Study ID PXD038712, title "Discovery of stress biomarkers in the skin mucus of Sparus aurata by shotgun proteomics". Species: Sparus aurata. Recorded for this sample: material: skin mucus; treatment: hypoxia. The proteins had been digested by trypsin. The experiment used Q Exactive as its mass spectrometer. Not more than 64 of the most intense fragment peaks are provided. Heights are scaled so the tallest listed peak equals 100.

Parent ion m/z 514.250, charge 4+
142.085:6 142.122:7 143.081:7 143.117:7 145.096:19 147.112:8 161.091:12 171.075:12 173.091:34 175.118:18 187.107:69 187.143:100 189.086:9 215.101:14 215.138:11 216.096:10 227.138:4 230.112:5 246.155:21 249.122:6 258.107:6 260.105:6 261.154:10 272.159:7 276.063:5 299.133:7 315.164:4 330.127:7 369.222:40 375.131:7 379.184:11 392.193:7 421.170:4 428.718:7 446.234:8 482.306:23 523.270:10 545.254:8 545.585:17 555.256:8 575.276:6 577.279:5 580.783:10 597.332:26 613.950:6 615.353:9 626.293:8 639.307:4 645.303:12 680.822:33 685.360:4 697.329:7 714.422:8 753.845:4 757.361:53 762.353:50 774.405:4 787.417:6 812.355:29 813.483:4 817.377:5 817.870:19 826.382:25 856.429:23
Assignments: y1+ +R 175.12; y2+ +A 246.16; y4+ +AE 446.23; y5+ +E 575.28; y7+ +KA 774.41; y9++ +RD 523.27; y10++ +D 580.78; y11++ +E 645.30; y12++ +A 680.82; y13++ +Y 762.35; y14++ +Q 826.38; y16+++ +ST 613.95; b2+ +TI 215.14; y13-NH3++ 753.85; y14-H2O++ 817.38; y14-NH3++ 817.87; a2+ 187.14; int. DKA 315.16
Candidates:
* TISTQYAEDRDKAEAEAR, 99%
Modifications: none
Formula: C84H136N26O34
Calculated mass: 2052.9712 Da
Matched intensity: 37%
Bonds covered: 12 of 17
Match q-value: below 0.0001
Source protein: Myosin-9 (MYH9, A0A671YDP7)
Position in protein: 1481-1498
Protein's organism: Sparus aurata
Likely also present: DVDAAYMNK [z=2] - y1+ 147.11; b2+ 215.10; y2+ 261.15; b3+ 330.13; y3+ 392.19; y4+ 555.26; y5+ 626.29; y6+ 697.33; y7+ 812.36